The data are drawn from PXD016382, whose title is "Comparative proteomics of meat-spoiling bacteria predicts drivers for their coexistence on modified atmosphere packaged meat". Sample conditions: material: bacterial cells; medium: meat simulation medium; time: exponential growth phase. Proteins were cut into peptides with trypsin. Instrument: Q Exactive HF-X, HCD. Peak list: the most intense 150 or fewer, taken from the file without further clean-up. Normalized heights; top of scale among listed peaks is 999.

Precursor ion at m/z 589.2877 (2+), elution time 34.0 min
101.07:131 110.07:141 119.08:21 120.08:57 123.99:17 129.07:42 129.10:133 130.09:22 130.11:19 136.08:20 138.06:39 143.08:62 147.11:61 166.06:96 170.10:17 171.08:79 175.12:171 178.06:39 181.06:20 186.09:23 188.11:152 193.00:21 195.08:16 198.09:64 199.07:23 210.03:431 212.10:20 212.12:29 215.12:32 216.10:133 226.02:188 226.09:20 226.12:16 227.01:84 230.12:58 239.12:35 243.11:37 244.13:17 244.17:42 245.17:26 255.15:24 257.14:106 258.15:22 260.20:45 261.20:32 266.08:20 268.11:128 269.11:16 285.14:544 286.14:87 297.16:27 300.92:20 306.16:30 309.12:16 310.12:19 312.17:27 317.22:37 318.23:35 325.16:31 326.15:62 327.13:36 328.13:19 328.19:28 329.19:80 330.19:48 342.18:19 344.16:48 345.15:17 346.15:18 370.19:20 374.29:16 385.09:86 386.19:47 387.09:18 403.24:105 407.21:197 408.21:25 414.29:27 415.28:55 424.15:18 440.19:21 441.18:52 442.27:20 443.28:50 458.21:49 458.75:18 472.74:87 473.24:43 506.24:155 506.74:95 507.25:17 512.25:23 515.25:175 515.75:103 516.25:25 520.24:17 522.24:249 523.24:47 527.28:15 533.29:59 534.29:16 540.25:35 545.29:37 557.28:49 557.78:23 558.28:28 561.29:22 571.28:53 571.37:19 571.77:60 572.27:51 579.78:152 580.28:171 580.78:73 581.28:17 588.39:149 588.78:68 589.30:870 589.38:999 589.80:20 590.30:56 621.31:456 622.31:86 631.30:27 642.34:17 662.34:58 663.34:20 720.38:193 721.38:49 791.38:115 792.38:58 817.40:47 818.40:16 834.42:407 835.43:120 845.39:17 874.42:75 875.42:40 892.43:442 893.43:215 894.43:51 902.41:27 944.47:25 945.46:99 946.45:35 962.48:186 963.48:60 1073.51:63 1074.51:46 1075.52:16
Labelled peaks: y1+ = 175.12 | y2+ = 306.16 | y3+ = 407.21 | y4+ = 522.24 | y5+ = 621.31 | y6+ = 720.38 | y7+ = 834.42 | y8+ = 962.48 | b2+ = 216.10 | b3+ = 344.16 | b4+ = 458.21 | b5+ = 557.28 | y7-NH3+ = 817.40 | y8-H2O+ = 944.47 | y8-NH3+ = 945.46 | y8-H2O++ = 472.74 | b2-H2O+ = 198.09 | b2-NH3+ = 199.07 | b3-H2O+ = 326.15 | b3-NH3+ = 327.13 | b4-H2O+ = 440.19 | b4-NH3+ = 441.18 | b5-NH3+ = 540.25 | a2+ = 188.11 | internal QNV = 342.18 | imm Q = 101.07 | y3+ isotope = 408.21 | y8-H2O++ isotope = 473.24 | y4+ isotope = 523.24 | b5+ isotope = 558.28 | y5+ isotope = 622.31 | y6+ isotope = 721.38 | y7-NH3+ isotope = 818.40 | y7+ isotope = 835.43 | y8-NH3+ isotope = 946.45 | y8+ isotope = 963.48
Best candidate: NTQNVVDTMR (confidence 90%)
PTMs: none; Monoisotopic mass: 1176.5557 Da; Precursor error: +4.3 ppm; Matched intensity: 29%; Bonds covered: 8 of 9; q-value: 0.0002; Order not fixed by the main ion series: N1-T2
Likely also present: FHTEEGFGPR, charge 2, m/z 588.78; its peaks: b2+ = 285.14 | b3+ = 386.19 | y5+ = 533.29 | y6+ = 662.34 | y7+ = 791.38 | y8+ = 892.43